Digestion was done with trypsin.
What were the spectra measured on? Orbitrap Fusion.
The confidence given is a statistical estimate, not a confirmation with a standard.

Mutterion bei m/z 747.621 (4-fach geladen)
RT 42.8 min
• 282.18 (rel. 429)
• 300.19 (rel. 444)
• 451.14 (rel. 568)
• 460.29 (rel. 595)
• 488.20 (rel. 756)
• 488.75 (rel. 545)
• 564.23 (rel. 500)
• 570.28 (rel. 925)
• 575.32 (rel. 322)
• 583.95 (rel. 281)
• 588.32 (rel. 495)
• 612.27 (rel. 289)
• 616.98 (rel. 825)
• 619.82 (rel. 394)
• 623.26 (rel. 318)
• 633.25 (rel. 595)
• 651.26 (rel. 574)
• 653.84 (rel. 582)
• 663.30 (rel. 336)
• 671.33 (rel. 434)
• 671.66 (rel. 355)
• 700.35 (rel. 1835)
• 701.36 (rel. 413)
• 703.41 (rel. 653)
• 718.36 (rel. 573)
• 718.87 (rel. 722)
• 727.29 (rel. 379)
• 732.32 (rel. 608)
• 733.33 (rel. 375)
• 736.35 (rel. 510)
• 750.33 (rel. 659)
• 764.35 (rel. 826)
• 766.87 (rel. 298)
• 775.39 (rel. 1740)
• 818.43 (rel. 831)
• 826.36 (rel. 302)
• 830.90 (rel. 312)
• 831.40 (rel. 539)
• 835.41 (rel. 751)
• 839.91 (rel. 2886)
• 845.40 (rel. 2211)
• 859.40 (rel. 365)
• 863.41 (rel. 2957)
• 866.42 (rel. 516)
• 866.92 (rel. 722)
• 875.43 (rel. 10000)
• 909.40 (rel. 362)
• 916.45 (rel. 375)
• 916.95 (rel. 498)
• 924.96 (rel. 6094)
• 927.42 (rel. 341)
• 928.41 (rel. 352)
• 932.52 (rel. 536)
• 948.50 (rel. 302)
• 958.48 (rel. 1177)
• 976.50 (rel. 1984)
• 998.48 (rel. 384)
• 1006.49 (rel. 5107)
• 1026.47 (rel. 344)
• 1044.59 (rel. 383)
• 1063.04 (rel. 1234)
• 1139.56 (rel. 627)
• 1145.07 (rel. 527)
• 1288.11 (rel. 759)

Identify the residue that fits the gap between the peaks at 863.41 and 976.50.
The two peaks differ by 113.09; this matches leucine or isoleucine (L/I), residue mass 113.08.

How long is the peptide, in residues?
The peptide is 26 residues long.

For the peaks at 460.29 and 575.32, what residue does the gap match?
It works out to 115.03, which fits aspartate (D) (residue mass 115.03).

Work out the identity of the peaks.
460.29 = y4, 575.32 = y5 +D, 703.41 = y6 +K, 818.43 = y7 +D, 1044.59 = y9 +LI, 588.32 = y10^2 +M, 653.84 = y11^2 +M, 718.36 = y12^2 +E, 775.39 = y13^2 +N, 839.91 = y14^2 +E, 875.43 = y15^2 +A, 583.95 = y15^3, 924.96 = y16^2 +V, 616.98 = y16^3, 1006.49 = y17^2 +Y, 671.33 = y17^3, 1063.04 = y18^2 +L, 1288.11 = y22^2, 300.19 = b3 +VIS, 700.35 = b7, 863.41 = b8 +Y, 976.50 = b9 +L, 1139.56 = b10 +Y, 766.87 = y13-NH3^2, 830.90 = y14-H2O^2, 831.40 = y14-NH3^2, 866.42 = y15-H2O^2, 866.92 = y15-NH3^2, 916.45 = y16-NH3^2, 282.18 = b3-H2O, 845.40 = b8-H2O, 958.48 = b9-H2O, 835.41 = a8, 948.50 = a9, 451.14 = int DGDY, 718.87 = y12^2 13C, 916.95 = y16-NH3^2 13C

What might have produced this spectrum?
VISIDGDYLYVAENEMMLIDKDGQKK, probability 0.99

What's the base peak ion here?
That peak, m/z 875.43, is y15^2: the last 15 residues (AENEMMLIDKDGQKK), charge 2+.

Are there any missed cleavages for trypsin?
Yes: after K21 and K25 (2 in all).

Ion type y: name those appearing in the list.
y4, y5, y6, y7, y9, y10, y11, y12, y13, y14, y15, y16, y17, y18 and y22.